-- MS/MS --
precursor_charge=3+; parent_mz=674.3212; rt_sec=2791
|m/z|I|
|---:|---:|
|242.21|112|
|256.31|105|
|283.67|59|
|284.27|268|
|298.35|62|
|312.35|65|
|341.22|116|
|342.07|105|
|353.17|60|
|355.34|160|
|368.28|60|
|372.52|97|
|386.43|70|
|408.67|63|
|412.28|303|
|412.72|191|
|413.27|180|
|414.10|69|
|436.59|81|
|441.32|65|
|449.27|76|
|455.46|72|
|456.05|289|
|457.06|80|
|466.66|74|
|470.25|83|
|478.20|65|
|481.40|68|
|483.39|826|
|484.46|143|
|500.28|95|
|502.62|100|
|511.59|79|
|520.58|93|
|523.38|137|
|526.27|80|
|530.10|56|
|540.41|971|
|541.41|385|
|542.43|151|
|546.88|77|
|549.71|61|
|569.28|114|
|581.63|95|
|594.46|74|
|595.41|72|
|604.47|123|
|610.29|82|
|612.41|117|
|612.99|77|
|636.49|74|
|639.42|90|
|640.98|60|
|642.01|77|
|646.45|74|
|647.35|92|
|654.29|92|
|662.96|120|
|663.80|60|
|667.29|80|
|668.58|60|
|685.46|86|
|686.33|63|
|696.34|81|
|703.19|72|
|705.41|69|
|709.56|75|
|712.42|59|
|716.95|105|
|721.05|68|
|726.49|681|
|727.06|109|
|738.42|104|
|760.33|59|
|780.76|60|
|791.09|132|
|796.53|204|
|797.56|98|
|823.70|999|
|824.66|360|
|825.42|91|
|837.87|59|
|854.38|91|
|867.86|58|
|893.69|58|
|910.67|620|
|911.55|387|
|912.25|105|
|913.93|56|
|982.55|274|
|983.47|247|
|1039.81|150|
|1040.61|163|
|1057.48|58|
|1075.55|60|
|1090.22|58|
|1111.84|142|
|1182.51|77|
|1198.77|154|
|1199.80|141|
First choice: AAKPDEPSWESPWGPGRPG
Conf.: confident
Mods: none
Error: -1.0 ppm
Share of listed intensity explained: 54%
Cleavages seen: 9 of 18
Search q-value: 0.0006
Interpreted peaks: 386.43 = y4; 540.41 = y6; 726.49 = y7; 823.70 = y8; 412.28 = y8++; 910.67 = y9; 456.05 = y9++; 520.58 = y10++; 705.41 = y13++; 612.41 = b6; 355.34 = b7++; 796.53 = b8; 982.55 = b9; 1198.77 = b11; 312.35 = y3-NH3; 523.38 = y6-NH3; 604.47 = y11-H2O++; 594.46 = b6-H2O; 639.42 = b12-H2O++; 242.21 = b5++ or y5++; 483.39 = y5 or b5; 541.41 = y6 isotope; 797.56 = b8 isotope; 824.66 = y8 isotope; 911.55 = y9 isotope; 1199.80 = b11 isotope

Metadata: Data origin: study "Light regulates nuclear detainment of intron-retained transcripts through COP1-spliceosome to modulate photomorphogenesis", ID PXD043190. Source species: Arabidopsis thaliana. The sample: genotype: DCS4 overexpression (Flag tag); treatment: immunoprecipitation bait DCS4 (Flag tag). Proteins were proteolysed with trypsin. Fragmentation by HCD; spectra measured on Orbitrap Fusion. Fragment m/z values are accurate only to about 0.5.